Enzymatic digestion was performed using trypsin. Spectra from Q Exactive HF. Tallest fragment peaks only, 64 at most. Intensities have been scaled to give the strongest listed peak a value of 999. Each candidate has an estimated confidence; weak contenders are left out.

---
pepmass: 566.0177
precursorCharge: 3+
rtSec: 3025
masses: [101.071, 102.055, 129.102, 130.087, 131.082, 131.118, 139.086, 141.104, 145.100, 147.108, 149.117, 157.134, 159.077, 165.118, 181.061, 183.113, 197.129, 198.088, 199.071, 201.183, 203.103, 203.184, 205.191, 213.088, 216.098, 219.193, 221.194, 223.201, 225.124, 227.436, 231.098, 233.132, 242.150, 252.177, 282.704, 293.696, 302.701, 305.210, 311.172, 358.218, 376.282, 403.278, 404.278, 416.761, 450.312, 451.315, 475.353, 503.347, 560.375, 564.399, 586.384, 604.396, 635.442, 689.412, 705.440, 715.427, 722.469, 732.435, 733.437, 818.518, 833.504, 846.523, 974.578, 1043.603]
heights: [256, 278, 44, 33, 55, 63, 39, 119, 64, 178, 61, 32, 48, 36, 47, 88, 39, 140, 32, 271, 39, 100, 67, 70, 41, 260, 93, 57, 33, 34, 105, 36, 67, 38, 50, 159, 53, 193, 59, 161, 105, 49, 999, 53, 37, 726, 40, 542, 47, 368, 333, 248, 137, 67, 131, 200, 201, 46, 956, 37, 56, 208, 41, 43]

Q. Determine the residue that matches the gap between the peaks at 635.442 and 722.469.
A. The two peaks differ by 87.027; this matches serine (S), residue mass 87.032.

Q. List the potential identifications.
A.
1. (itraq8)-VVTELQSALK(itraq8), 0.99

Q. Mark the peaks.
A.
b1 404.278
b4 733.437
y1 451.315
b2 503.347
y2 564.399
b3-H2O 586.384
Imm-E 102.055
Imm-Q 101.071
b3 604.396
b5 846.523
y4 722.469
b4-H2O 715.427
cleaved tag 305.210
internal QS-H2O 198.088
y3 635.442
y4-NH3 705.440
internal TE 231.098
a1 376.282
internal TE-H2O 213.088
internal LQ 242.150
y5-NH3 833.504
internal SA-CO 131.082
y5-H2O^2+ 416.761
y2^2+ 282.704
internal SA 159.077
b7-H2O 1043.603
internal QS 216.098
b6 974.578
a2 475.353
internal TE-CO 203.103

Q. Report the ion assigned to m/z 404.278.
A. Peak m/z 404.278 -> b1: the first residue (V), charge 1+.

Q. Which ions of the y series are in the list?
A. y1, y2, y3 and y4.

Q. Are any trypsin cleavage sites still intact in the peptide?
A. Missed sites: 0.